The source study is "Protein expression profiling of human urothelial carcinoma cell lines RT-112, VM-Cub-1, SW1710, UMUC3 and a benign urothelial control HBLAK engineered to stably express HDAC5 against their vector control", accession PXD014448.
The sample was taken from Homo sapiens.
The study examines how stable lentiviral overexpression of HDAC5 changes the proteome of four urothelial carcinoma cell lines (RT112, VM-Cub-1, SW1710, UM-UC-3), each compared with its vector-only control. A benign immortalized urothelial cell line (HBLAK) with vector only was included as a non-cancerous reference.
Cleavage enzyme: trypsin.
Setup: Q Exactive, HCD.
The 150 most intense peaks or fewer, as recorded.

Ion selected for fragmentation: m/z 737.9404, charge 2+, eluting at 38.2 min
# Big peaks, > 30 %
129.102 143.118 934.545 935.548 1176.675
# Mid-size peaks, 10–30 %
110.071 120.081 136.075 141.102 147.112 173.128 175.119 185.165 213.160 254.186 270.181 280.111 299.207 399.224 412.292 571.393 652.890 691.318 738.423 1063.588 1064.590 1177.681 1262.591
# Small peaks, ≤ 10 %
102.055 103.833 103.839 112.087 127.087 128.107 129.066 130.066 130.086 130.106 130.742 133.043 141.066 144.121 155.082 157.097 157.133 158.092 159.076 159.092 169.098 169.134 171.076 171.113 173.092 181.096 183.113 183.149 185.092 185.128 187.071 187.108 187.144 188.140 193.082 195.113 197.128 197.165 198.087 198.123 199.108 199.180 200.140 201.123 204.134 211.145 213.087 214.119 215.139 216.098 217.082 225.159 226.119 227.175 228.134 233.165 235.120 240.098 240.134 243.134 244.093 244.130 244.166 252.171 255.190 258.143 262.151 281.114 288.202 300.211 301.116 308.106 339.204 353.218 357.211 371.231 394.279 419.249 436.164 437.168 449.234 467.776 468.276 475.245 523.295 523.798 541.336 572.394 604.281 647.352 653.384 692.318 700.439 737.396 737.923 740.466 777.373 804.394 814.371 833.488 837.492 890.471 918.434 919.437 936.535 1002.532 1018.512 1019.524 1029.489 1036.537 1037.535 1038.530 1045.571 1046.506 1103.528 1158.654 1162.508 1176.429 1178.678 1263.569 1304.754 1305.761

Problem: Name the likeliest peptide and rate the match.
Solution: [Carbamidomethyl]-LKLEPHEGLLLR, probability 85%

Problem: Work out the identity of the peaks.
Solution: 102.055 imm E | 110.071 imm H | 112.087 imm R-NH3 | 143.118 a_1 | 144.121 a_1 13C | 158.092 y_1-NH3 | 159.076 internal EG-CO | 171.113 b_1 | 175.119 y_1 | 187.071 internal EG | 199.180 internal LL-CO | 215.139 internal LE-CO | 227.175 internal LL | 235.120 internal PH | 243.134 internal LE | 288.202 y_2 | 299.207 b_2 | 300.211 b_2 13C | 353.218 internal KLE-H2O | 371.231 internal KLE | 394.279 b_3-H2O | 412.292 b_3 | 419.249 y_7++ | 467.776 y_8++ | 468.276 y_8++ 13C | 523.295 y_9-H2O++ | 523.798 y_9-H2O++ 13C | 541.336 b_4 | 571.393 y_5 | 572.394 y_5 13C | 647.352 internal PHEGLL | 652.890 y_11++ | 700.439 y_6 | 837.492 y_7 | 934.545 y_8 | 935.548 y_8 13C | 1045.571 y_9-H2O | 1063.588 y_9 | 1064.590 y_9 13C | 1158.654 y_10-H2O | 1176.675 y_10 | 1177.681 y_10 13C | 1178.678 y_10 13C2 | 1304.754 y_11 | 1305.761 y_11 13C

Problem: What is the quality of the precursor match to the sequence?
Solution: Theoretical m/z 737.9407; mass error -0.3 ppm.

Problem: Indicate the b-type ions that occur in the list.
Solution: b1, b2, b3 and b4.

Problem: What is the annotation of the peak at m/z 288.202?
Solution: That's y_2 at m/z 288.202, in other words the last 2 residues (LR), charge 1+.